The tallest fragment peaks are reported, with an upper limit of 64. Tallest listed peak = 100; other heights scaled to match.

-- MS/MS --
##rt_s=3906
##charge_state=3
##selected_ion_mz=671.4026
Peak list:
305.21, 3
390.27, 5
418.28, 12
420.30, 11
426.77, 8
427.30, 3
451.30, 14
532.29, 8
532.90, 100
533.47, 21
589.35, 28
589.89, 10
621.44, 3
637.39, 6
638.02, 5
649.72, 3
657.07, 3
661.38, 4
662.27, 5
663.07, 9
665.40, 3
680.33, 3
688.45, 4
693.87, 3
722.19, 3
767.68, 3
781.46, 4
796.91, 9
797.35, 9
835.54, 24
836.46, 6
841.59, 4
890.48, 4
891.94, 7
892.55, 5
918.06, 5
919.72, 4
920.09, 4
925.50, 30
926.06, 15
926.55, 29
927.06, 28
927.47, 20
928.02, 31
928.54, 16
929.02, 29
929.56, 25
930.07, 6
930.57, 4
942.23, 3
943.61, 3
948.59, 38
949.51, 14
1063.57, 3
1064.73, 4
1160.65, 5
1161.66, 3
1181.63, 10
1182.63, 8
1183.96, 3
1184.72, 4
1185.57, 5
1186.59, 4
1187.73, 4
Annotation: 451.30 y1 +K[TMTpro], 637.39 y2 +W, 835.54 y4 +PT, 418.28 y4²⁺, 948.59 y5 +L, 1063.57 y6 +D, 532.29 y6²⁺, 1160.65 y7 +P, 797.35 y8²⁺ +K[TMTpro], 420.30 b1 +[TMTpro]-D, 426.77 b2²⁺ +K[TMTpro], 1064.73 b4 +PD, 589.35 b5²⁺ +L, 638.02 b6²⁺ +P, 688.45 b7²⁺ +T, 781.46 b8²⁺ +W, 836.46 y4+i, 1161.66 y7+i
Top hit: [TMTpro]-DK[TMTpro]PDLPTWK[TMTpro] [99%]
Modified residues: a TMTpro tag on the N-terminus, a TMTpro tag on K2 and a TMTpro tag on K9
Formula: C75[13C]21H153N15[15N]6O24
Calculated mass: 2011.1924 Da
Error: -3.2 ppm
Explained intensity: 27%
Bonds covered: 8 of 8
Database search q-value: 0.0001
Source protein: Interferon regulatory factor 3 (IRF3, Q14653)
Order not shown by the fragments: none

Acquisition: Sample species: Homo sapiens. OOPS (AGPC phase partition) interfaces and inputs solubilised in RapiGest, reduced, alkylated, trypsin digested, TMTpro labelled, high-pH reverse-phase fractionated; nano-LC C18 on Orbitrap Eclipse, DDA with TMT MS2/MS3. The protease used was trypsin. These are CID spectra. Fragment tolerance: 0.5 m/z.